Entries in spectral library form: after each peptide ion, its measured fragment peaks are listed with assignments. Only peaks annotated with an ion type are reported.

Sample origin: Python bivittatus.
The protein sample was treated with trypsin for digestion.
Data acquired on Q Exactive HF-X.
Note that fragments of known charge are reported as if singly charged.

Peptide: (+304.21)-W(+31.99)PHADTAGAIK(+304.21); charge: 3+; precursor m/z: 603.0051
moz=110.072; i=48; assignment=imm(H)
moz=305.214; i=49; assignment=cleaved tag
moz=421.182; i=6; assignment=internal-PHAD
moz=451.320; i=100; assignment=y_1
moz=495.287; i=5; assignment=a_1
moz=523.284; i=33; assignment=b_1
moz=564.404; i=19; assignment=y_2
moz=577.781; i=4; assignment=b_8-H2O²⁺
moz=635.441; i=6; assignment=y_3
moz=692.463; i=20; assignment=y_4
moz=729.400; i=81; assignment=a_3
moz=757.395; i=43; assignment=b_3
moz=763.499; i=10; assignment=y_5
moz=828.432; i=18; assignment=b_4
moz=864.548; i=6; assignment=y_6
moz=943.459; i=42; assignment=b_5
moz=1026.495; i=29; assignment=b_6-H2O
moz=1044.506; i=11; assignment=b_6
moz=1097.529; i=6; assignment=b_7-H2O
moz=1172.564; i=17; assignment=b_8
moz=1243.604; i=6; assignment=b_9
Confidence: 0.90

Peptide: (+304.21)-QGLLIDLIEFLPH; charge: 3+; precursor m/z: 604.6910
moz=110.072; i=16; assignment=imm(H)
moz=120.081; i=4; assignment=imm(F)
moz=156.077; i=43; assignment=y_1
moz=199.180; i=9; assignment=internal-LL-CO
moz=201.124; i=6; assignment=internal-ID-CO
moz=215.139; i=2; assignment=internal-IE-CO
moz=227.176; i=5; assignment=internal-LL
moz=229.118; i=13; assignment=internal-ID
moz=235.119; i=50; assignment=y_2-H2O
moz=243.134; i=9; assignment=internal-IE
moz=249.123; i=2; assignment=internal-EF-CO
moz=253.130; i=100; assignment=y_2
moz=277.118; i=6; assignment=internal-EF
moz=305.215; i=3; assignment=cleaved tag
moz=342.203; i=20; assignment=internal-LID
moz=366.214; i=4; assignment=y_3
moz=390.203; i=7; assignment=internal-IEF
moz=433.273; i=11; assignment=b_1
moz=471.245; i=5; assignment=internal-DLIE
moz=490.295; i=44; assignment=b_2
moz=503.288; i=2; assignment=internal-LIEF
moz=513.283; i=7; assignment=y_4
moz=575.383; i=25; assignment=a_3
moz=624.313; i=3; assignment=y_5-H2O
moz=642.324; i=8; assignment=y_5
moz=688.470; i=5; assignment=a_4
moz=716.462; i=90; assignment=b_4
moz=755.408; i=3; assignment=y_6
moz=829.547; i=4; assignment=b_5
moz=944.573; i=58; assignment=b_6
moz=983.522; i=2; assignment=y_8
moz=1057.656; i=10; assignment=b_7
Confidence: 0.99

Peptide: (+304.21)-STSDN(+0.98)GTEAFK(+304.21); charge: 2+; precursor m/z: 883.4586
moz=120.081; i=1; assignment=imm(F)
moz=305.214; i=8; assignment=cleaved tag
moz=364.252; i=2; assignment=a_1
moz=392.246; i=8; assignment=b_1
moz=451.320; i=19; assignment=y_1
moz=493.294; i=3; assignment=b_2
moz=580.326; i=2; assignment=b_3
moz=598.388; i=10; assignment=y_2
moz=652.393; i=1; assignment=y_3-NH3
moz=669.425; i=12; assignment=y_3
moz=695.353; i=11; assignment=b_4
moz=798.467; i=5; assignment=y_4
moz=810.380; i=19; assignment=b_5
moz=867.402; i=2; assignment=b_6
moz=899.513; i=2; assignment=y_5
moz=938.525; i=1; assignment=y_6-H2O
moz=956.537; i=18; assignment=y_6
moz=968.447; i=4; assignment=b_7
moz=1069.492; i=1; assignment=a_8
moz=1071.564; i=7; assignment=y_7
moz=1079.480; i=2; assignment=b_8-H2O
moz=1097.491; i=13; assignment=b_8
moz=1150.514; i=1; assignment=b_9-H2O
moz=1168.527; i=11; assignment=b_9
moz=1186.588; i=2; assignment=y_8
moz=1273.621; i=3; assignment=y_9
moz=1287.600; i=2; assignment=a_10
moz=1315.597; i=9; assignment=b_10
moz=1374.670; i=4; assignment=y_10
moz=1765.906; i=100; assignment=p
Confidence: 0.99